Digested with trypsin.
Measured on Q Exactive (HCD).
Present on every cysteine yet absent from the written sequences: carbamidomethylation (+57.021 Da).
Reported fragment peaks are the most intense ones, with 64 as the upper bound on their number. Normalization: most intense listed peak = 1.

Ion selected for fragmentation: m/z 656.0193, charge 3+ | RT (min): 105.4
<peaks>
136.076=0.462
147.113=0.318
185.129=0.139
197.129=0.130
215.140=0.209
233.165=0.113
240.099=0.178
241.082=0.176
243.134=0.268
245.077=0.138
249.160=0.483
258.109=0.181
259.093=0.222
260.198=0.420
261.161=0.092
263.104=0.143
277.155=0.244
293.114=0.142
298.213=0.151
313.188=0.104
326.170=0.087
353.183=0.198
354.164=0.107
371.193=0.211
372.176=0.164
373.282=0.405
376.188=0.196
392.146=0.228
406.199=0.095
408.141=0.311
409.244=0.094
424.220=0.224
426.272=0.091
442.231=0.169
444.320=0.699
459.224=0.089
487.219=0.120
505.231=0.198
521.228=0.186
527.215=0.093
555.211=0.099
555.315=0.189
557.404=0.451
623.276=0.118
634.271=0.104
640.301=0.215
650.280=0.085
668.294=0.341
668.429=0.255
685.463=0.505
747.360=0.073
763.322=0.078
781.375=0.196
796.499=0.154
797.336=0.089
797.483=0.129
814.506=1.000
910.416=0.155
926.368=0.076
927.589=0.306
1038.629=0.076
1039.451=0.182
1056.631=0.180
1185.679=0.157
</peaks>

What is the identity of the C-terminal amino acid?
K (lysine).

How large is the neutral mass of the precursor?
1965.036 Da, the result of (m/z minus 1.00728) times 3.

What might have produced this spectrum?
LYEDFIEEIEQIALLK
Match confidence: confident, 99%

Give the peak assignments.
136.076 is imm Y; 147.113 is y1; 185.129 is int. IA; 215.140 is int. IE-CO; 233.165 is int. FI-CO; 240.099 is int. EQ-H2O; 241.082 is int. EE-H2O; 243.134 is int. IE; 245.077 is int. ED; 249.160 is a2; 258.109 is int. EQ; 259.093 is int. EE; 260.198 is y2; 261.161 is int. FI; 263.104 is int. DF; 277.155 is b2; 293.114 is int. YE; 298.213 is int. IAL; 313.188 is int. QIA; 353.183 is int. IEQ-H2O; 354.164 is int. IEE-H2O; 371.193 is int. IEQ; 372.176 is int. IEE; 373.282 is y3; 376.188 is int. DFI; 392.146 is int. EDF; 406.199 is b3; 408.141 is int. YED; 426.272 is int. QIAL; 442.231 is int. EQIA; 444.320 is y4; 505.231 is int. EDFI; 521.228 is b4; 555.211 is int. YEDF; 557.404 is y5; 640.301 is a5; 650.280 is b5-H2O; 668.294 is b5; 685.463 is y6; 781.375 is b6; 796.499 is y7-H2O; 797.483 is y7-NH3; 814.506 is y7; 910.416 is b7; 927.589 is y8; 1038.629 is y9-H2O; 1056.631 is y9; 1185.679 is y10

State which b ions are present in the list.
b2, b3, b4, b5, b6 and b7.

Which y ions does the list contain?
y1, y2, y3, y4, y5, y6, y7, y8, y9 and y10.

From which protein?
L-gulonolactone oxidase 5 (GULLO5, O81030, Arabidopsis thaliana), residues 473 to 488; the same sequence is also encoded elsewhere (other genes: 2).